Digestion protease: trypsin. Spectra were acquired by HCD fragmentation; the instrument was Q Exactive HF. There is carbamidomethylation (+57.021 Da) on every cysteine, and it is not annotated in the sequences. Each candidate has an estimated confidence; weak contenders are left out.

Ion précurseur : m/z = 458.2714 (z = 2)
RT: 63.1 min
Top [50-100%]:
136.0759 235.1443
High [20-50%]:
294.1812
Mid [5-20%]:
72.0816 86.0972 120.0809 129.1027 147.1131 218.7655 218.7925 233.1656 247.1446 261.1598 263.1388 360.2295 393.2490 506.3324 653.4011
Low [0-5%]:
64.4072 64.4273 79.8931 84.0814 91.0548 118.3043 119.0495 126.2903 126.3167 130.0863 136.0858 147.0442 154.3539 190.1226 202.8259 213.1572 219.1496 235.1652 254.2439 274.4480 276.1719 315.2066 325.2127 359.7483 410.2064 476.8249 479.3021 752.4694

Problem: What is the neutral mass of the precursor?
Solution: Computed: 914.528 Da. Method: (m/z − 1.00728) × 2.

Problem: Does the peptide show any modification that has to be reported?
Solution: The answer is no.

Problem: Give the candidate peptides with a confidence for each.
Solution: {"YVFLVFK": "99%"}

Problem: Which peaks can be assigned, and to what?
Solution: 72.0816 = imm. V | 84.0814 = imm. K-NH3 | 86.0972 = imm. L/I | 120.0809 = imm. F | 129.1027 = y1-H2O+ | 130.0863 = y1-NH3+ | 136.0759 = imm. Y | 147.1131 = y1+ | 213.1572 = internal LV | 219.1496 = internal VF-CO | 233.1656 = internal FL-CO | 235.1443 = a2+ | 247.1446 = internal VF | 261.1598 = internal FL | 263.1388 = b2+ | 276.1719 = y2-H2O+ | 294.1812 = y2+ | 360.2295 = internal VFL | 393.2490 = y3+ | 410.2064 = b3+ | 506.3324 = y4+ | 653.4011 = y5+ | 752.4694 = y6+